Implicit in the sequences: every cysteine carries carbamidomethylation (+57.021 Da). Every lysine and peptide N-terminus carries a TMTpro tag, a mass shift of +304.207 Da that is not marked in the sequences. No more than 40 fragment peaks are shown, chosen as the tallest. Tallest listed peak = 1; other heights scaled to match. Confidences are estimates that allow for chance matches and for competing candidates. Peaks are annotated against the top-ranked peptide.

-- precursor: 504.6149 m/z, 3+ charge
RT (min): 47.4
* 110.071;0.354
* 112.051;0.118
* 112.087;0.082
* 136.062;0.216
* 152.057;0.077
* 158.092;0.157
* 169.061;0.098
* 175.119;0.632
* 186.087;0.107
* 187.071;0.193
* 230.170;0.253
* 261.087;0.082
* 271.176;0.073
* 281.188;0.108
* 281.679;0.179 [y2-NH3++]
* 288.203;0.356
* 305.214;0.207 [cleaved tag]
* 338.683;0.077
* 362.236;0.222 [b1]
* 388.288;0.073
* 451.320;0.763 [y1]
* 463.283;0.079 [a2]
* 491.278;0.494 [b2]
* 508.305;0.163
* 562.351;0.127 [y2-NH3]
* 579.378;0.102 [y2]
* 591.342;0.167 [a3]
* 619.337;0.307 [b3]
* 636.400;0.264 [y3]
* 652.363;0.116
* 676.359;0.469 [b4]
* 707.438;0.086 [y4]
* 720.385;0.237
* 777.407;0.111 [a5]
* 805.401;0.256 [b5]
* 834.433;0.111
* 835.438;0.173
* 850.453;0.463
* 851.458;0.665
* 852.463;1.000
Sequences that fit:
#1 GEQGEAGQK [firm, 99%]
Error: -0.5 ppm; Matched intensity: 39%; Bond coverage: 8 of 8; Protein match: Collagen alpha-1(II) chain (COL2A1, P02458); Protein positions: 849-857; Protein's organism: Homo sapiens; Neutral mass: 1510.823 Da; Stretches of unproven order: none

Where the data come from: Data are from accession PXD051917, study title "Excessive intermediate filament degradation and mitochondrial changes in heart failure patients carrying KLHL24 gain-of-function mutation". The sample derives from Homo sapiens. Enzymatic digestion was performed using trypsin. Note that the data were acquired on Orbitrap Exploris 480 with HCD fragmentation.